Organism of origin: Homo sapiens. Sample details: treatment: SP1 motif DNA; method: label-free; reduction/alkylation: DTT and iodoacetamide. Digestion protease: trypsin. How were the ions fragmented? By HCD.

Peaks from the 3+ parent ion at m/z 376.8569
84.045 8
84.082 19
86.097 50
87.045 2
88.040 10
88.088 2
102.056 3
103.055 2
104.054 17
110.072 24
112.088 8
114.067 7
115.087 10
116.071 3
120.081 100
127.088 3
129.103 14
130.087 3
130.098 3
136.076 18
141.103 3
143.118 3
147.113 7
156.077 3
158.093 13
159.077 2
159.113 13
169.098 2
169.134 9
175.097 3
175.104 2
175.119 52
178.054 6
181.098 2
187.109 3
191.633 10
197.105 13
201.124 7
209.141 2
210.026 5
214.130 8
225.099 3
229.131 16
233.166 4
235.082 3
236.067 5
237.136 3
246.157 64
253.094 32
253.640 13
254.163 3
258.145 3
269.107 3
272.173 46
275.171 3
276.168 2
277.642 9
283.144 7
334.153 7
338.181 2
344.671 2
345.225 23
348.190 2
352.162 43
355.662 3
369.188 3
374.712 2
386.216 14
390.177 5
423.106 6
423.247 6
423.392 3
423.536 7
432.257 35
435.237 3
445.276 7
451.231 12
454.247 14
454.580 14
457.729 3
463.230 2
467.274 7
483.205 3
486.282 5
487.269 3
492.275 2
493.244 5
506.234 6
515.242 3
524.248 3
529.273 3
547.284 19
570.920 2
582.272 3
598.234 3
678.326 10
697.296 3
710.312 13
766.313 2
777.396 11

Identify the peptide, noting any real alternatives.
VDHVMDSVAR (fairly confident, 90%)

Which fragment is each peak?
* 175.119 = y1
* 246.157 = y2
* 345.225 = y3
* 432.257 = y4
* 547.284 = y5
* 678.326 = y6
* 777.396 = y7
* 457.729 = y8++
* 515.242 = y9++
* 352.162 = b3
* 451.231 = b4
* 582.272 = b5
* 697.296 = b6
* 158.093 = y1-NH3
* 229.131 = y2-NH3
* 529.273 = y5-H2O
* 506.234 = y9-H2O++
* 334.153 = b3-H2O
* 766.313 = b7-H2O
* 187.109 = a2
* 258.145 = int SVA
* 483.205 = int DHVM
* 88.040 = D immonium
* 104.054 = M immonium
* 110.072 = H immonium
* 112.088 = R-NH3 immonium

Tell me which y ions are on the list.
y1, y2, y3, y4, y5, y6, y7, y8 and y9.

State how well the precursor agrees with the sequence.
The expected m/z is 376.8537, making the error +8.4 ppm.